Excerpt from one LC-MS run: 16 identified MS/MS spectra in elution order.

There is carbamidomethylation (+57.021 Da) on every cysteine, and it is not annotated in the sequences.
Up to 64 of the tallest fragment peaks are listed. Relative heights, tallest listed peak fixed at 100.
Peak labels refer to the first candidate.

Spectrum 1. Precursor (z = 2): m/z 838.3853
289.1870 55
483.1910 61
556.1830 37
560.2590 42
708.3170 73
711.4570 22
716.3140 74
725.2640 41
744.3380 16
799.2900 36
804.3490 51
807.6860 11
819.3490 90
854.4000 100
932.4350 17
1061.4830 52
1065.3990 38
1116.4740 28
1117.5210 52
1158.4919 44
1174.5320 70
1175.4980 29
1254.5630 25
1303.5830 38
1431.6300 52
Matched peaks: {"716.3140": "y14++", "1174.5320": "y12", "289.1870": "y3", "1431.6300": "y14", "1117.5210": "y11", "1303.5830": "y13", "1116.4740": "b10", "932.4350": "y9", "744.3380": "b7"}
Ranking: {"LMQEGGQQEDEAAAAK": "fairly high"}

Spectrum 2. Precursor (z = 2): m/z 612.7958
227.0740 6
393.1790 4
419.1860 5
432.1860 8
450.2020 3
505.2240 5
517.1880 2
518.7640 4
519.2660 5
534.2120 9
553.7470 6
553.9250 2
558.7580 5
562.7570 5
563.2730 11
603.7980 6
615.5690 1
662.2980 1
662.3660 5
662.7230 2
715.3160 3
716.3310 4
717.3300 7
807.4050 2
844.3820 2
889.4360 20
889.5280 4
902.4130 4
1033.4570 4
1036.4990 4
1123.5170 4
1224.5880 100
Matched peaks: {"889.4360": "y8", "563.2730": "b6", "534.2120": "y4", "432.1860": "b5-H2O", "553.7470": "y10-NH3++", "603.7980": "p-H2O++", "419.1860": "y3", "1036.4990": "y9", "393.1790": "b4", "518.7640": "y9++", "1033.4570": "b10-NH3", "1123.5170": "y10", "450.2020": "b5", "517.1880": "y4-NH3", "662.2980": "y5"}
Ranking: {"TSFGGLKDEDR": "high"}

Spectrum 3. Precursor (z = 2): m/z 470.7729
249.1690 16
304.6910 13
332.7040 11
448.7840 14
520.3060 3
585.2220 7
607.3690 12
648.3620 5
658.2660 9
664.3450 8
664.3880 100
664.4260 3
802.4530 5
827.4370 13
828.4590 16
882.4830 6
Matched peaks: {"664.3880": "y6", "827.4370": "y7", "607.3690": "y5", "332.7040": "y6++"}
Ranking: {"IYGPVVHR": "fairly high"}

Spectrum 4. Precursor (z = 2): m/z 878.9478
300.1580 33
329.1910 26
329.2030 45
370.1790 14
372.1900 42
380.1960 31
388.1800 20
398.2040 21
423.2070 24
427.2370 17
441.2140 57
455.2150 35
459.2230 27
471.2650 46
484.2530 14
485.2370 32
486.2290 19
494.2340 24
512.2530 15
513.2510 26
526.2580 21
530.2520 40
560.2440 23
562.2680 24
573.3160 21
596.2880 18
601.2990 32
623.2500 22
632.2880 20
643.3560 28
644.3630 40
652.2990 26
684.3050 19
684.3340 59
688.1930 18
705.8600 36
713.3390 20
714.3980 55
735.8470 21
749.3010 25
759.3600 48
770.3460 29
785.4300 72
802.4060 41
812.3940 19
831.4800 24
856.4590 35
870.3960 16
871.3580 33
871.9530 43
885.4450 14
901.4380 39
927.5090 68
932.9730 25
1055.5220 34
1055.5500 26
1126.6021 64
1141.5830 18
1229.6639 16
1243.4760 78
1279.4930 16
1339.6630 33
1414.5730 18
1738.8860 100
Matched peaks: {"785.4300": "y9", "927.5090": "y11", "1126.6021": "y14", "684.3340": "b9-H2O", "441.2140": "b6-H2O", "714.3980": "y8", "759.3600": "b10", "471.2650": "y5", "530.2520": "b7", "901.4380": "b12", "856.4590": "y10", "1339.6630": "b18-H2O", "643.3560": "y7", "459.2230": "b6", "329.1910": "y3", "1055.5500": "y13", "812.3940": "b11-H2O", "512.2530": "b7-H2O"}
Ranking: {"ASGAATATAGAAAAAATAAPGR": "high"}

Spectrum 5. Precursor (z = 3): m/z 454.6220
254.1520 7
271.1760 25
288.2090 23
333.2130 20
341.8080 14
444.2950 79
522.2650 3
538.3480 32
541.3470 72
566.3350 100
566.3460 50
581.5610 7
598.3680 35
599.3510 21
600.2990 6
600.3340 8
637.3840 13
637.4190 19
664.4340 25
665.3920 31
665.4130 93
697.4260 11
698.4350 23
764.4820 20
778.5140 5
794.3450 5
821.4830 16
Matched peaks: {"665.4130": "b7", "444.2950": "y4", "541.3470": "y5", "566.3460": "b6", "598.3680": "y6", "538.3480": "a6", "271.1760": "y5++", "333.2130": "b7++", "764.4820": "b8", "637.4190": "a7", "821.4830": "b9", "637.3840": "y13-NH3++", "697.4260": "y7", "254.1520": "int(VGP)"}
Ranking: {"AARPAVVVGPGVLR": "fairly high"}

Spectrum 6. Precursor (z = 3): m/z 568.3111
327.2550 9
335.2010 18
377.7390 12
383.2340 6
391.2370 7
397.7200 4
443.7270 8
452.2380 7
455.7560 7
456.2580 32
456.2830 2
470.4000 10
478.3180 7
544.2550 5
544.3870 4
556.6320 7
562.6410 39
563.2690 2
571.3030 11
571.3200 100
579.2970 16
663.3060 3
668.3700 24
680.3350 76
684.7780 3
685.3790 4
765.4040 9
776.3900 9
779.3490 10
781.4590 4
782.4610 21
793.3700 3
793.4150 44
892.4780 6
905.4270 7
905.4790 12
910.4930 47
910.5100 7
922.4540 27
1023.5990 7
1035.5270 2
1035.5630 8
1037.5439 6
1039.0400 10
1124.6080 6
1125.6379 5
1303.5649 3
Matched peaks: {"571.3200": "b5", "680.3350": "y5", "910.4930": "b8", "793.4150": "y6", "562.6410": "p-NH3+++", "922.4540": "y7", "668.3700": "b6", "579.2970": "y4", "765.4040": "y13-NH3++", "327.2550": "a3", "776.3900": "y6-NH3", "1035.5630": "y8", "391.2370": "b7++", "905.4270": "y7-NH3", "1023.5990": "b9", "455.7560": "b8++", "892.4780": "b8-H2O", "781.4590": "b7", "663.3060": "y5-NH3"}
Ranking: {"RVVSEPLELTQEFR": "fairly high"}

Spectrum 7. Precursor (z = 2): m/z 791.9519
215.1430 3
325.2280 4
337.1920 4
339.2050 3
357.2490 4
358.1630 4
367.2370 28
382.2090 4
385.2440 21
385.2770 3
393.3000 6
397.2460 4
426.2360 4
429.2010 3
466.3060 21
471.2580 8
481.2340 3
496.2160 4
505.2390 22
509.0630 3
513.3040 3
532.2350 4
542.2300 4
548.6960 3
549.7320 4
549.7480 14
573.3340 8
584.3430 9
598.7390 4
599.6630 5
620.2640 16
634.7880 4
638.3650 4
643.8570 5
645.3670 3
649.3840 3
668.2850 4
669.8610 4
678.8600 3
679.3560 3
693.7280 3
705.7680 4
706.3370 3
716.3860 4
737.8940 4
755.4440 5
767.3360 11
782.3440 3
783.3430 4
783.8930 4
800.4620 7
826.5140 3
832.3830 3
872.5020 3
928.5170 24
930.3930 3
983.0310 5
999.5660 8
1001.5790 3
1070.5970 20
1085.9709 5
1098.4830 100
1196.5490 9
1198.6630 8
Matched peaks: {"367.2370": "b4-H2O", "928.5170": "y9", "385.2440": "b4", "1070.5970": "y11", "584.3430": "b7", "999.5660": "y10", "573.3340": "y5", "1198.6630": "y13", "800.4620": "y7", "669.8610": "y15-H2O++", "357.2490": "a4", "679.3560": "y15++ M+1", "678.8600": "y15++", "513.3040": "b6"}
Ranking: {"LIASGAAAGAQVLLDGR": "fairly high"}

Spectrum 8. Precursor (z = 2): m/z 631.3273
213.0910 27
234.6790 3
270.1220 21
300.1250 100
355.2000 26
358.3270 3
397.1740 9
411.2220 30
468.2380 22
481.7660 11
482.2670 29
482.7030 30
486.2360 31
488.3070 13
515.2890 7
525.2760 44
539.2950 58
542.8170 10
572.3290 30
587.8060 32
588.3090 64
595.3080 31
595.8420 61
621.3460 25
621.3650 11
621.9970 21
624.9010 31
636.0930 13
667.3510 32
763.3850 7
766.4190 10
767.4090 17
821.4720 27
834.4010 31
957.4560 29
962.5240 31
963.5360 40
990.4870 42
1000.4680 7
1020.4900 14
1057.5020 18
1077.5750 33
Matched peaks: {"300.1250": "b3", "539.2950": "y9++", "1077.5750": "y9", "587.8060": "y10++", "667.3510": "y5", "962.5240": "y8", "595.3080": "b6", "355.2000": "y3-H2O", "481.7660": "y8++", "766.4190": "y6", "397.1740": "b4", "1000.4680": "b9-H2O"}
Ranking: {"SPDPVVFFEPK": "high"}

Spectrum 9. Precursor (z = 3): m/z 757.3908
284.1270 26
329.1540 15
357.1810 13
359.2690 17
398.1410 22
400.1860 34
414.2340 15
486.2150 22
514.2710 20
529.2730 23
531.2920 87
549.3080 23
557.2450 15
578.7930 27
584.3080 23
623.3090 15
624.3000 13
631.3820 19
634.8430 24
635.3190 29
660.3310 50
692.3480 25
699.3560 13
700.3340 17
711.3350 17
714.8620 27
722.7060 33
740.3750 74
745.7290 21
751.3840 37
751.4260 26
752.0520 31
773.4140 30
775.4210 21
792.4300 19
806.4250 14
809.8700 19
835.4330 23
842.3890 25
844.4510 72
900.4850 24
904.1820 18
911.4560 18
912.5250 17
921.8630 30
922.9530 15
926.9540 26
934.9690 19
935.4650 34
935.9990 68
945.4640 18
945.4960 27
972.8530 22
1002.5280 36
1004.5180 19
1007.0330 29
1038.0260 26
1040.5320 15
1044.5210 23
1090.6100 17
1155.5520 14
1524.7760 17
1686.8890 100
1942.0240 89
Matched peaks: {"1686.8890": "y17", "1942.0240": "y20", "531.2920": "y5", "740.3750": "b17-H2O++", "844.4510": "y8", "935.9990": "y19++", "660.3310": "y6", "751.3840": "p-H2O+++", "1002.5280": "y10", "935.4650": "b20++ M+1", "400.1860": "b5", "773.4140": "y7", "1007.0330": "y21++", "945.4960": "y9", "900.4850": "y18++", "835.4330": "y17-NH3++", "549.3080": "y11-H2O++", "584.3080": "b7", "514.2710": "y5-NH3", "934.9690": "b20++", "1155.5520": "b13"}
Ranking: {"AGEAAALDAAKGELGTALEEAVGR": "high"}

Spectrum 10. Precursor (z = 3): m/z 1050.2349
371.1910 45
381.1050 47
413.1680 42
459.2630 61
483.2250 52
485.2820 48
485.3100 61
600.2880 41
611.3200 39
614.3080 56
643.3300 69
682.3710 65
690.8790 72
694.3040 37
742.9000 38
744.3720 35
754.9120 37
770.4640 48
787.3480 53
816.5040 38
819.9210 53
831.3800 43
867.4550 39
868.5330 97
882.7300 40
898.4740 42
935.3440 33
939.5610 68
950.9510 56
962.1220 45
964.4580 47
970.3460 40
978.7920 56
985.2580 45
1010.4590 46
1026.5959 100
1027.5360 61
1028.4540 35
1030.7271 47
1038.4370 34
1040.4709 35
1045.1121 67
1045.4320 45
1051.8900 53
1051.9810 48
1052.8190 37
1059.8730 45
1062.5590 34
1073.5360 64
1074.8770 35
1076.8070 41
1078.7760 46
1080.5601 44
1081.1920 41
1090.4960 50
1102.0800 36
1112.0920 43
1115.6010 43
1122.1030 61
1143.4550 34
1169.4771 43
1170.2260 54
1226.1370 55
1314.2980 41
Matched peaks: {"1026.5959": "y12", "868.5330": "y10", "643.3300": "b6", "939.5610": "y11", "485.3100": "y5", "1226.1370": "b25++", "742.9000": "b14++", "754.9120": "y17++", "1102.0800": "y24-H2O++", "744.3720": "b7"}
Ranking: {"TIVDDVTIAVEKAEGVEPGQASAVAAAAPLGAK": "fairly high"}

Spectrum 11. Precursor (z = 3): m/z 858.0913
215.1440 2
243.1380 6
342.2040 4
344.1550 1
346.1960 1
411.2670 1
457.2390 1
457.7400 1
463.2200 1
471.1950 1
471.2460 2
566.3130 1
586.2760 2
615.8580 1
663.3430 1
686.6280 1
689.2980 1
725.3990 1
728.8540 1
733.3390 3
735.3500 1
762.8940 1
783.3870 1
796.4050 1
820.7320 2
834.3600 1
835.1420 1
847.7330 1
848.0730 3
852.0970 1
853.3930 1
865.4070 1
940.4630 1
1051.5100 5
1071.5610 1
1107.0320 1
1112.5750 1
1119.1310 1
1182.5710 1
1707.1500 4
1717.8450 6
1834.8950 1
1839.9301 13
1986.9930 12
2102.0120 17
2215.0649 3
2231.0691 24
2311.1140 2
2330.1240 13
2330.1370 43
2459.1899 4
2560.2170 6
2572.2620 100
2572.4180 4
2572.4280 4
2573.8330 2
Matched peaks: {"2572.2620": "p", "2330.1370": "y20", "2231.0691": "y19", "2102.0120": "y18", "1839.9301": "y16", "1986.9930": "y17", "243.1380": "b2", "1717.8450": "b15", "1051.5100": "y18++", "2459.1899": "y21", "342.2040": "b3", "733.3390": "b6", "471.2460": "b4", "586.2760": "b5", "852.0970": "p-H2O+++", "1107.0320": "y19-H2O++", "762.8940": "y13++"}
Ranking: {"IEVEDFPAFIVVDDKGNDFFQK": "fairly high"}

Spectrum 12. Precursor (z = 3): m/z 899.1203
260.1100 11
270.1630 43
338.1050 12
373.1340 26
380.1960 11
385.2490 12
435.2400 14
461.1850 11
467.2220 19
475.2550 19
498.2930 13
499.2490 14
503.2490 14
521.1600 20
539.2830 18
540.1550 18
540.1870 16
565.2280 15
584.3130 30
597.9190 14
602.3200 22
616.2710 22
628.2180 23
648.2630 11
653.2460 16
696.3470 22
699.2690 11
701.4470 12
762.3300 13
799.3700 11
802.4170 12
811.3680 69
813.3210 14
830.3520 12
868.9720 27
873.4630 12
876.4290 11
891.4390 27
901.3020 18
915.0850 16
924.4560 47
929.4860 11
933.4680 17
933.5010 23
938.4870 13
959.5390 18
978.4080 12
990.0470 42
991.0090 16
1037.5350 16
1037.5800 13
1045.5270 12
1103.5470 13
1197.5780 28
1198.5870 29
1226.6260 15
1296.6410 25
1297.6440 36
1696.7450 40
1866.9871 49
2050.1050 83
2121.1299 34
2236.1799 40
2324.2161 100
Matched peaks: {"2050.1050": "y18", "990.0470": "y17++", "2236.1799": "y20", "2121.1299": "y19", "868.9720": "y15++", "373.1340": "b3", "933.5010": "y16++", "628.2180": "b6-H2O", "959.5390": "y8", "1226.6260": "y22++", "813.3210": "b8-NH3", "830.3520": "b8", "701.4470": "y6", "699.2690": "b7-H2O"}
Ranking: {"ENESDAAIEEVLDAHLEELIKEAK": "fairly high"}

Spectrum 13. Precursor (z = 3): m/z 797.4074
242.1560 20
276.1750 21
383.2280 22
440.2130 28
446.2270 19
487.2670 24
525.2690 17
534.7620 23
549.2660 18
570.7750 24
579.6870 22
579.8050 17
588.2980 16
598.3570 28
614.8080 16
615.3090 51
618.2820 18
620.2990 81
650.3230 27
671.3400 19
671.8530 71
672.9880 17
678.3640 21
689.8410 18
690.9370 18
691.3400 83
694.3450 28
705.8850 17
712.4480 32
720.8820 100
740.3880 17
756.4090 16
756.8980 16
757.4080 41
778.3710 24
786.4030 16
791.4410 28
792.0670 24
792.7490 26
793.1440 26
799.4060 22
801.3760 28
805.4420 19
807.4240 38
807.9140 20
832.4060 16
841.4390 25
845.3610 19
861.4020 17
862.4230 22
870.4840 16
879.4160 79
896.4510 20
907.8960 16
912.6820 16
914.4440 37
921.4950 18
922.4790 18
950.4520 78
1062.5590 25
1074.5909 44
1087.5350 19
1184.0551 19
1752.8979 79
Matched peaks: {"691.3400": "y7", "620.2990": "y6", "879.4160": "y9", "1752.8979": "b18-H2O", "950.4520": "y10", "914.4440": "b8", "440.2130": "y9++", "778.3710": "y8", "896.4510": "b8-H2O", "549.2660": "y5", "861.4020": "y9-H2O", "525.2690": "y11++"}
Ranking: {"TELEEQLATAAALVATSAASEGTR": "fairly high"}

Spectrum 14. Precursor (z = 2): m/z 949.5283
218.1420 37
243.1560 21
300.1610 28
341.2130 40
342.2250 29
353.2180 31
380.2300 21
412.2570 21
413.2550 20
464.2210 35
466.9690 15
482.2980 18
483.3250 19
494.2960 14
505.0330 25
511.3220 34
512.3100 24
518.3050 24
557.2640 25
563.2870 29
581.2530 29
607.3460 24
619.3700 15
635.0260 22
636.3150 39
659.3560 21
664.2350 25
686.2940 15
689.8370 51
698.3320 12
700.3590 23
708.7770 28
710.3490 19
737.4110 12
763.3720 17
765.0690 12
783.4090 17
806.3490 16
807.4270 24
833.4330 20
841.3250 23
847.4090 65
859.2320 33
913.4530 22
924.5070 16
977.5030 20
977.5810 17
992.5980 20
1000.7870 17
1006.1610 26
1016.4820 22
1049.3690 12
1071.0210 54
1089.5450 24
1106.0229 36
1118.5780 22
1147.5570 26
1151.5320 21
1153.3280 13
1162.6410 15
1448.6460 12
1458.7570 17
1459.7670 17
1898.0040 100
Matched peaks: {"341.2130": "b3", "464.2210": "y4", "511.3220": "b5", "977.5030": "y9", "483.3250": "a5", "1459.7670": "y14 M+1", "763.3720": "y7", "1458.7570": "y14", "494.2960": "b5-NH3", "737.4110": "b7"}
Ranking: {"VLQVAPEALTLLADSAMR": "fairly high"}

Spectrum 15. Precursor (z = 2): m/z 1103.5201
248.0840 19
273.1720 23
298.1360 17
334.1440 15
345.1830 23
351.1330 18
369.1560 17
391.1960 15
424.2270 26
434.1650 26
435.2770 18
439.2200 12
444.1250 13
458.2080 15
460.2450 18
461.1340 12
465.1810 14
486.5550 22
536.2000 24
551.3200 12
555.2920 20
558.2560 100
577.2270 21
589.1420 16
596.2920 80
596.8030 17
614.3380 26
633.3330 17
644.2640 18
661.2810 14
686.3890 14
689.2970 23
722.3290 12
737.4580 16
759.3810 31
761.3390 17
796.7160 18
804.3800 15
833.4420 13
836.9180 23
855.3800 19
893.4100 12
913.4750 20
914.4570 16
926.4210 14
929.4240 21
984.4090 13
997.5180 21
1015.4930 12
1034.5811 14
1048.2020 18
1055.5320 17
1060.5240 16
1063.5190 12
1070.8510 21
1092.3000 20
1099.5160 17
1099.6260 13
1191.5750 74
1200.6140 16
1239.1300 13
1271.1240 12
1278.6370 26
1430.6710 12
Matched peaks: {"558.2560": "b5", "596.2920": "y11++", "1191.5750": "y11", "759.3810": "y15++", "689.2970": "b6", "855.3800": "b8-H2O", "460.2450": "y4", "465.1810": "int(FGEM)", "926.4210": "y8"}
Ranking: {"(-17.03)-QLFGEMPSAAPPAGFFDGVER": "fairly high"}

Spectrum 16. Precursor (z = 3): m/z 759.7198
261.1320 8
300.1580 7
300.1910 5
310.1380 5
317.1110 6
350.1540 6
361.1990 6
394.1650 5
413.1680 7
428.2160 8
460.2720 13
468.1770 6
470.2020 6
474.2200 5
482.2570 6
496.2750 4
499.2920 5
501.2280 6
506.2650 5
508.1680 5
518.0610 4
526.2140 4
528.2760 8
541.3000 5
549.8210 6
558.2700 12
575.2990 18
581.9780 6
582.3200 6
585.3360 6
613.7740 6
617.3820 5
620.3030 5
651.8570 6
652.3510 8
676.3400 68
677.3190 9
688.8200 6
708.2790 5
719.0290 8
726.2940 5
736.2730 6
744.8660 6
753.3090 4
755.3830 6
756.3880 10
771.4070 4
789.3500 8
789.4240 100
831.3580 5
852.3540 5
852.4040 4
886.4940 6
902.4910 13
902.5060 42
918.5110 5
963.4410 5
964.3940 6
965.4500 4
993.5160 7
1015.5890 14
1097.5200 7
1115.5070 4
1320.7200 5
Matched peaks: {"789.4240": "y6", "676.3400": "y5", "902.5060": "y7", "575.2990": "y4", "1015.5890": "y8", "460.2720": "y3", "558.2700": "y4-NH3", "652.3510": "y11-NH3++", "428.2160": "b4", "1097.5200": "b11-H2O", "361.1990": "y2", "755.3830": "b7", "651.8570": "y11-H2O++", "1320.7200": "y11", "499.2920": "y8-H2O++", "771.4070": "y6-H2O", "852.4040": "b8-H2O", "1115.5070": "b11"}
Ranking: {"NLAEVLDDSASM(+15.99)LLLTDVWR": "high"}

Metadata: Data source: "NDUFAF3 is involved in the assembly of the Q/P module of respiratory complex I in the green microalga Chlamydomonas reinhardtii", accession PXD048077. Sample organism: Chlamydomonas reinhardtii. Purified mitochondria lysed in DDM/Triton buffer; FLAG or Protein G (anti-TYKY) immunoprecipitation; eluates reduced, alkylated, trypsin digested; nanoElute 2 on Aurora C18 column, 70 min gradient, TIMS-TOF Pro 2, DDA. The proteins were cleaved with trypsin. Recorded on Q Exactive.